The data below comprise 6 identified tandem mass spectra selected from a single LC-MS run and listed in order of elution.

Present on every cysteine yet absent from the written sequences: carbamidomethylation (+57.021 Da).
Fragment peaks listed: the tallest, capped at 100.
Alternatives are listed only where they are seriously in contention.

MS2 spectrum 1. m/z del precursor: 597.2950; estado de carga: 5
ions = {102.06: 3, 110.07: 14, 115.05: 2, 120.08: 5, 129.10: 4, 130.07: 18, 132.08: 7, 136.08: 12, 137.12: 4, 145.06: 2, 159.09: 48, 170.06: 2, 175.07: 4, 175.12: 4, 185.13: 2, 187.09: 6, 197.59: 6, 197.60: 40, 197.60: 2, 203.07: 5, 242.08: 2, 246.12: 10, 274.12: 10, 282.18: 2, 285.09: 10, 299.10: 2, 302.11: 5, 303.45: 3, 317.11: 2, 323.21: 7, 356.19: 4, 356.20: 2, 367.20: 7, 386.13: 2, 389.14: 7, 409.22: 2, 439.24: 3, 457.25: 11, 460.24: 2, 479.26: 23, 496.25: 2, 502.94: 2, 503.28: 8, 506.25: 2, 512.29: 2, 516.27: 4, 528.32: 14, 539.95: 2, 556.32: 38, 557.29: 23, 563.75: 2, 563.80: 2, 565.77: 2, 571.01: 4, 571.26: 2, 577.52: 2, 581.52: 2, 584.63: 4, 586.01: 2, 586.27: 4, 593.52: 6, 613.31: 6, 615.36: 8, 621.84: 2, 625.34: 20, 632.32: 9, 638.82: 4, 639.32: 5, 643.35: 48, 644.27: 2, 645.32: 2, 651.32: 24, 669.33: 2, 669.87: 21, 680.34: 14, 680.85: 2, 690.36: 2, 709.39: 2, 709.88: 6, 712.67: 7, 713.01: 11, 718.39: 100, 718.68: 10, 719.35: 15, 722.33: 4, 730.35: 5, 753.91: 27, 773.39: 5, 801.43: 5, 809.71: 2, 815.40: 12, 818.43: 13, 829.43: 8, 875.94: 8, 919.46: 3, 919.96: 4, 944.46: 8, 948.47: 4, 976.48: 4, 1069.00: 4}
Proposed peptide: RQATVSWDSGGSDEAPPKPSRPGYPSPR
Assignment confidence: 99%
Share of listed intensity explained: 68%
From protein: Focal adhesion kinase 1 (PTK2, Q05397)
Neutral mass: 2981.439 Da
Marked peaks: 718.39: y13(2+), 159.09: W immonium, 643.35: b6, 556.32: b5, 753.91: y14(2+), 651.32: y19(3+), 557.29: y10(2+), 479.26: y13(3+), 669.87: y12(2+), 625.34: b6-18, 528.32: a5, 680.34: y20(3+), 818.43: y15(2+), 136.08: Y immonium, 457.25: b4, 274.12: int(SW), 718.68: y21(3+), 246.12: int(SW-28), 632.32: y18(3+), 829.43: b7, 944.46: b8, 615.36: a6, 875.94: y16(2+), 323.21: int(PPK), 389.14: int(SWD), 709.88: y13-17(2+), 613.31: y17(3+), 773.39: y7, 302.11: int(WD), 203.07: int(DS), 801.43: a7, 919.96: y17(2+)+i, 976.48: y19(2+), 175.07: int(DS-28), 175.12: y1, 1069.00: y21-17(2+), 439.24: b4-18, 102.06: E immonium, 919.46: y17(2+), 317.11: int(DSGG), 502.94: y14(3+), 809.71: y23(3+), 356.20: b3, 115.05: int(GG), 709.39: y13-18(2+), 145.06: int(SG)

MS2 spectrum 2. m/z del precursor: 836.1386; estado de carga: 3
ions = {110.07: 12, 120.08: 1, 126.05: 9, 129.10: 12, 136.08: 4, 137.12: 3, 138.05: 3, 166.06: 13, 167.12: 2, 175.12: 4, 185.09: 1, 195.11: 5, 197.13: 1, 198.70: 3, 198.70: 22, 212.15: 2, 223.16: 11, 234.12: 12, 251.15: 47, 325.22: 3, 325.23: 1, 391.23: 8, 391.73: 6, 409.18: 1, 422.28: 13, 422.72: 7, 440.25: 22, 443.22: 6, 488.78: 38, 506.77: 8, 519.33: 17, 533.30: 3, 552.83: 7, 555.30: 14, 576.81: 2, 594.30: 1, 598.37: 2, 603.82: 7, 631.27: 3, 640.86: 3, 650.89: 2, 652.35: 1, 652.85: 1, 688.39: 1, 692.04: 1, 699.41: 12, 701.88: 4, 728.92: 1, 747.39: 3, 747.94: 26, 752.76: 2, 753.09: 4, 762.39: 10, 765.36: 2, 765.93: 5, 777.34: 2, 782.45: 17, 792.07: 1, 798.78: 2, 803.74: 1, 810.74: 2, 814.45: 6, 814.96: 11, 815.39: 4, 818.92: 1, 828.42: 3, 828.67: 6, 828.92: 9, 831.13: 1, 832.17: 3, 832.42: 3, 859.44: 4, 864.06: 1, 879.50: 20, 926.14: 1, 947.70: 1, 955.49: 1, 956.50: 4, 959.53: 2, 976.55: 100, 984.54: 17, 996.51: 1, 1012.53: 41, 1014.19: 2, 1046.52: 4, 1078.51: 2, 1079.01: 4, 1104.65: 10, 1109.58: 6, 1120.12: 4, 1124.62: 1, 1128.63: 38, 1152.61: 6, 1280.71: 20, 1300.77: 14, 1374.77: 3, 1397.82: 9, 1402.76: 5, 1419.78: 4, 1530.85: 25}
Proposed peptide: LHPGREGPPAPPPVKPPPSPVNIR
Assignment confidence: 99%
Share of listed intensity explained: 74%
From protein: WAS/WASL-interacting protein family member 2 (WIPF2, Q8TF74)
Neutral mass: 2505.394 Da
Marked peaks: 976.55: y9, 251.15: b2, 1012.53: b10, 1128.63: y22(2+), 488.78: y9(2+), 747.94: y14(2+), 1530.85: b15, 440.25: y8(2+), 879.50: y8, 984.54: a10, 519.33: int(PPPVK), 782.45: y7, 1300.77: y12, 555.30: b11(2+), 422.28: int(PPVK), 699.41: y13(2+), 110.07: H immonium, 814.96: b16(2+)+i, 223.16: a2, 1104.65: y10, 1397.82: y13, 506.77: b10(2+), 391.23: int(PPPV), 603.82: b12(2+), 422.72: b8(2+), 552.83: y10(2+), 814.45: b16(2+), 391.73: y7(2+), 1109.58: b11, 195.11: int(PP), 1402.76: b14, 765.93: b15(2+), 175.12: y1, 1120.12: y22-17(2+), 701.88: b14(2+), 753.09: y22(3+)+i, 1374.77: a14, 747.39: b7, 325.22: int(PVK), 959.53: y9-17, 167.12: int(PP-28), 752.76: y22(3+), 598.37: y5, 650.89: y12(2+), 594.30: int(PGREGP), 185.09: int(PS), 197.13: int(PV), 652.85: b13(2+)+i, 652.35: b13(2+)

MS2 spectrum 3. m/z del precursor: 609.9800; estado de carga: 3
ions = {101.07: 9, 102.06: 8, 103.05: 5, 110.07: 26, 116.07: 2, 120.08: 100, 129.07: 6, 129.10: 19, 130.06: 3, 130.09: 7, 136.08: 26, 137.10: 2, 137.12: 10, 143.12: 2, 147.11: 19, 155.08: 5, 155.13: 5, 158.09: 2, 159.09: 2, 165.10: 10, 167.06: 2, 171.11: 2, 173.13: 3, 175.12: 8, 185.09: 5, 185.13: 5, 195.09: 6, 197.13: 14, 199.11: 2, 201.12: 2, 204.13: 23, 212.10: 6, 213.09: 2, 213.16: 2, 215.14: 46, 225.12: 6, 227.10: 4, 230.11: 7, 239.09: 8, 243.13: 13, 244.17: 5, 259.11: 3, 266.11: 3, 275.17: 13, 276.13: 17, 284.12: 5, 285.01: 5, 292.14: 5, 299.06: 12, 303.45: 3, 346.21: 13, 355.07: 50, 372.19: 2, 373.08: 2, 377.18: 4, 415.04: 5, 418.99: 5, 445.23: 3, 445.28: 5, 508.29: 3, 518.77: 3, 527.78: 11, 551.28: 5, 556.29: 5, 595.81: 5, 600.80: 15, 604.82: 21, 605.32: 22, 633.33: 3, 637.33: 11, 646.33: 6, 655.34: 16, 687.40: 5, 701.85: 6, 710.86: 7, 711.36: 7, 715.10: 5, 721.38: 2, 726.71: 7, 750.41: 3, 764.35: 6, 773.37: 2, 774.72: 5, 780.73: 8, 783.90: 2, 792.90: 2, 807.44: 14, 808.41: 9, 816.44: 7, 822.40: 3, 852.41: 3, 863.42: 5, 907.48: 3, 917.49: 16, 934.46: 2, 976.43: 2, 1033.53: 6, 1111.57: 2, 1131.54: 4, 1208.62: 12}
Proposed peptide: ELFQTPGHTEELVAAGK picked at isotope +1
Assignment confidence: 90%
Share of listed intensity explained: 59%
From protein: Proliferation marker protein Ki-67 (MKI67, P46013)
Neutral mass: 1826.918 Da (M+1 peak)
Marked peaks: 120.08: F immonium, 215.14: a2, 110.07: H immonium, 204.13: y2, 605.32: y12(2+)+i, 604.82: y12(2+), 147.11: y1, 129.10: y1-18, 276.13: int(FQ), 917.49: y9, 655.34: y13(2+), 243.13: b2, 275.17: y3, 346.21: y4, 1208.62: y12, 527.78: y10(2+), 101.07: Q immonium, 102.06: a1, 711.36: y14-17(2+)+i, 710.86: y14-17(2+), 230.11: int(QT), 130.09: y1-17, 816.44: y8, 212.10: int(QT-18), 195.09: int(GH), 129.07: int(AG), 646.33: y13-18(2+), 225.12: b2-18, 556.29: y11(2+), 445.28: y5, 155.08: int(PG), 687.40: y7, 292.14: int(PGH), 595.81: y12-18(2+), 377.18: int(FQT), 518.77: y10-18(2+), 143.12: int(VA-28), 171.11: int(VA), 1111.57: y11, 792.90: y15(2+), 372.19: b3-18, 783.90: y15-18(2+), 199.11: int(TP), 213.16: int(LV)
Another precursor seems to contribute: QGPEGLEVSFR, charge 2, m/z 609.81; its peaks: 175.12: y1, 508.29: y4, 637.33: y5, 750.41: y6, 807.44: y7, 1033.53: y9

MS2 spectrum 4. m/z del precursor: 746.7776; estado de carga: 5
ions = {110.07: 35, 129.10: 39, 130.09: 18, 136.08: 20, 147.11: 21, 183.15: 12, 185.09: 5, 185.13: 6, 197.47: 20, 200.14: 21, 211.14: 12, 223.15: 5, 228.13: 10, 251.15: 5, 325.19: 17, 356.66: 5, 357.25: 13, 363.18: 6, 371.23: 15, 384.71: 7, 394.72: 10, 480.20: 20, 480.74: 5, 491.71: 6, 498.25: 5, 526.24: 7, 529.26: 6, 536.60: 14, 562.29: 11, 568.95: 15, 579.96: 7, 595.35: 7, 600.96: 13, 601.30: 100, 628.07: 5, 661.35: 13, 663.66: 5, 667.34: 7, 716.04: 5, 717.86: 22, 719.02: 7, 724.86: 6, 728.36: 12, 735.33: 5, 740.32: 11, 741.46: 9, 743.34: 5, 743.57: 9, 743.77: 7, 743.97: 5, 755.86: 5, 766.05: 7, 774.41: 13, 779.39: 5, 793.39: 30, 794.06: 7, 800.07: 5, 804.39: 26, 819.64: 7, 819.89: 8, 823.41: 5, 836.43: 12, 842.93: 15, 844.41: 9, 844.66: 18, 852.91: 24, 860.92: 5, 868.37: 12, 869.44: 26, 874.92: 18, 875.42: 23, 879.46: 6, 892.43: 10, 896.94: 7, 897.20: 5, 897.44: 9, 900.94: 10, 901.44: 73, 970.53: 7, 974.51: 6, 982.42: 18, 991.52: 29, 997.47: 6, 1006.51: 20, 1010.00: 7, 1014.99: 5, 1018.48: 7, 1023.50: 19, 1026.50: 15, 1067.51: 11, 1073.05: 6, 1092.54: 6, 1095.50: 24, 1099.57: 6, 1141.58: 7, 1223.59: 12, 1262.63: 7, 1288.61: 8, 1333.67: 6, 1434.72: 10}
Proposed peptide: RYCPYQNIKPQHYPSIHITAYENDERVPLK
Assignment confidence: 99%
Share of listed intensity explained: 46%
From protein: Prolyl endopeptidase-like (PREPL, Q4J6C6)
Neutral mass: 3728.852 Da
Marked peaks: 129.10: y1-18, 110.07: H immonium, 793.39: b12(2+), 991.52: y17(2+), 1095.50: b8, 875.42: b13(2+)+i, 717.86: y12(2+), 147.11: y1, 480.20: b3, 136.08: Y immonium, 1023.50: b16(2+), 874.92: b13(2+), 130.09: y1-17, 982.42: b7, 371.23: y6(2+), 842.93: y14(2+), 357.25: y3, 774.41: y13(2+), 661.35: y17(3+), 728.36: b17(3+), 836.43: y21(3+), 1223.59: b9, 868.37: b6, 740.32: b5, 562.29: y14(3+), 1067.51: a8, 1434.72: y12, 741.46: y6, 970.53: y8, 1262.63: y10, 526.24: int(PQHY), 667.34: y11(2+), 766.05: b18(3+), 1141.58: y19(2+), 491.71: b7(2+), 1073.05: y18(2+), 724.86: b11(2+), 363.18: int(PQH), 1333.67: y11, 1099.57: y9, 529.26: b12(3+), 1014.99: b16-17(2+), 823.41: b20(3+)

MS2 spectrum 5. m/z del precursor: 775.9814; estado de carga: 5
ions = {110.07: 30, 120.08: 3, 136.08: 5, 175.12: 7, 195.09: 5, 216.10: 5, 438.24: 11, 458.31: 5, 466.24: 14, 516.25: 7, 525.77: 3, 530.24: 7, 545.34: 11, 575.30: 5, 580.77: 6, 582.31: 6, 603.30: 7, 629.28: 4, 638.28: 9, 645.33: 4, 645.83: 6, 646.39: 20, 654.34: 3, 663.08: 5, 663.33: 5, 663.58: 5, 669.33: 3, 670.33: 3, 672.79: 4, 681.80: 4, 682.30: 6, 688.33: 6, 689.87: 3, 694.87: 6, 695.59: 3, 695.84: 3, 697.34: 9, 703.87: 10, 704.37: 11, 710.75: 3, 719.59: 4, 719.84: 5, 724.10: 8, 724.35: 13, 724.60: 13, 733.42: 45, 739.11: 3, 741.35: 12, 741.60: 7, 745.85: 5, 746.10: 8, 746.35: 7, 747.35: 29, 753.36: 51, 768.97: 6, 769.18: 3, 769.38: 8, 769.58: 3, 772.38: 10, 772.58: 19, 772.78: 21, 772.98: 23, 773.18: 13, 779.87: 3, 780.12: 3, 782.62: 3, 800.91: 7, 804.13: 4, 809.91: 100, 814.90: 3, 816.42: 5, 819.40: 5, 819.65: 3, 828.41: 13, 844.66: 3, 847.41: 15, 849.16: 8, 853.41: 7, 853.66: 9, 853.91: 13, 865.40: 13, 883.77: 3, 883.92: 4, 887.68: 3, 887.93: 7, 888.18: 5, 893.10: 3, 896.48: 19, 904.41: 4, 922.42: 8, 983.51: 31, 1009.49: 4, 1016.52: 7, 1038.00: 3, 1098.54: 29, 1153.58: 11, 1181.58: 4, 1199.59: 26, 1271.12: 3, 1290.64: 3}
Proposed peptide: GASLHHGRPHLGSVPDFRFPMADGHTDSYSTSAVLR
Assignment confidence: 99%
Share of listed intensity explained: 66%
From protein: Liprin-alpha-1 (PPFIA1, Q13136)
Neutral mass: 3874.871 Da
Marked peaks: 809.91: b16(2+), 753.36: y20(3+), 733.42: y7, 983.51: y9, 110.07: H immonium, 1098.54: y10, 1199.59: y11, 772.98: p-17(5+)+2i, 772.78: p-17(5+)+i, 646.39: y6, 896.48: y8, 772.58: p-17(5+), 847.41: b24(3+), 466.24: b5, 773.18: p-17(5+)+3i, 828.41: b23(3+), 438.24: a5, 704.37: b14(2+)+i, 545.34: y5, 703.87: b14(2+), 772.38: p-18(5+), 697.34: y13(2+), 746.35: y14-18(2+)+i, 175.12: y1, 603.30: b6, 800.91: b16-18(2+), 688.33: y13-18(2+), 645.83: b13-17(2+), 582.31: b11(2+), 694.87: b14-18(2+), 745.85: y14-18(2+), 216.10: b3, 458.31: y4, 575.30: a6, 195.09: int(HG), 136.08: Y immonium, 816.42: b8, 645.33: b13-18(2+), 904.41: y17(2+), 1181.58: y11-18, 120.08: F immonium, 1290.64: b13-17, 525.77: b10(2+), 893.10: b25(3+), 654.34: b13(2+)

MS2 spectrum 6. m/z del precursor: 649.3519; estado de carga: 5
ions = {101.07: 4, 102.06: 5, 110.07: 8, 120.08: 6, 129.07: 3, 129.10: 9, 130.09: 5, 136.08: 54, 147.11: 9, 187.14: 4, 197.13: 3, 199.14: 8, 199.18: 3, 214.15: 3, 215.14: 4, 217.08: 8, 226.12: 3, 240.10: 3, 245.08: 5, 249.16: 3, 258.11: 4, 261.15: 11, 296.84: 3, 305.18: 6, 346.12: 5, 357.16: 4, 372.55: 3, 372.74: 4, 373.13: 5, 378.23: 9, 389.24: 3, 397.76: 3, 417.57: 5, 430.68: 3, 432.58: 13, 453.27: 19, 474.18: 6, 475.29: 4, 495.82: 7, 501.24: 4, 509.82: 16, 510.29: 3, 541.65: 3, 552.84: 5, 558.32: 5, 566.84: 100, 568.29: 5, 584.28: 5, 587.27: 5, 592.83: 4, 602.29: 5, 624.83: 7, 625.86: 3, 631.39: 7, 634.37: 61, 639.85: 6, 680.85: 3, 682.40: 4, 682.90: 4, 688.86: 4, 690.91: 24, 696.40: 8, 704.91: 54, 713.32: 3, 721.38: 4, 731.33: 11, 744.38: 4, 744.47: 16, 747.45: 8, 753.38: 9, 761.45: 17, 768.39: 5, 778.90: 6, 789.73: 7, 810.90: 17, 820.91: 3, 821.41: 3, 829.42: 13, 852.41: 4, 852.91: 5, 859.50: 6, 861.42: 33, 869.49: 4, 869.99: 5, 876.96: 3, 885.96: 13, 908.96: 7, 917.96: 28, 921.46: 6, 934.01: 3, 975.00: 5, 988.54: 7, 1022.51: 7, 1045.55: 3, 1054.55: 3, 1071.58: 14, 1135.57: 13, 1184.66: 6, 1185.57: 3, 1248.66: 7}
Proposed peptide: RRKPAPAQLNYLLTDEQIM[+15.9949]EDLRTLNK
Assignment confidence: 99%
Share of listed intensity explained: 71%
From protein: Sin3 histone deacetylase corepressor complex component SDS3 (SUDS3, Q9H7L9)
Neutral mass: 3241.723 Da
Marked peaks: 566.84: b10(2+), 704.91: b12(2+), 136.08: Y immonium, 861.42: y14(2+), 917.96: y15(2+), 453.27: b8(2+), 761.45: b13(2+), 810.90: y13(2+), 744.47: y6, 509.82: b9(2+), 1071.58: y9-64, 1135.57: y9, 829.42: y14-64(2+), 885.96: y15-64(2+), 432.58: b11(3+), 261.15: y2, 129.10: y1-18, 753.38: y12(2+), 147.11: y1, 378.23: b10(3+), 217.08: int(TD), 696.40: b12-17(2+), 1248.66: y10, 908.96: y15-18(2+), 624.83: y10(2+), 988.54: y8, 631.39: y5, 778.90: y13-64(2+), 639.85: b11-17(2+), 859.50: y7, 474.18: int(TDEQ), 1184.66: y10-64, 102.06: E immonium, 852.91: y14-18(2+)+i, 558.32: b10-17(2+), 346.12: int(TDE), 869.99: b15(2+)+i, 568.29: y9(2+), 130.09: y1-17, 373.13: int(DEQ), 245.08: int(DE), 721.38: y12-64(2+), 744.38: y12-18(2+), 101.07: Q immonium, 372.74: y6(2+), 852.41: y14-18(2+), 688.86: y11(2+), 475.29: y4, 869.49: b15(2+), 215.14: int(LT), 592.83: y10-64(2+), 258.11: int(EQ), 187.14: int(LT-28), 240.10: int(EQ-18), 541.65: b14(3+), 197.13: int(LT-18), 389.24: b7(2+), 934.01: b16(2+)

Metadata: Organism: Homo sapiens. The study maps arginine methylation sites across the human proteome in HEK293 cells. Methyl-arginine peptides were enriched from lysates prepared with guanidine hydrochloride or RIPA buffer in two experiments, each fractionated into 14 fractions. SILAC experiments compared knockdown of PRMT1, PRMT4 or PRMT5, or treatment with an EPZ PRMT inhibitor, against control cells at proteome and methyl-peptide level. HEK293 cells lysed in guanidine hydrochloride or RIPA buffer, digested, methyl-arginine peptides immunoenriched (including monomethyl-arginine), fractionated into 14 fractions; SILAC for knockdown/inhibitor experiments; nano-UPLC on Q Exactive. Sample details: strain: HEK293; material: cells; method: SILAC labelling; fraction: 03. The proteins were cleaved with trypsin. The data were collected using HCD fragmentation.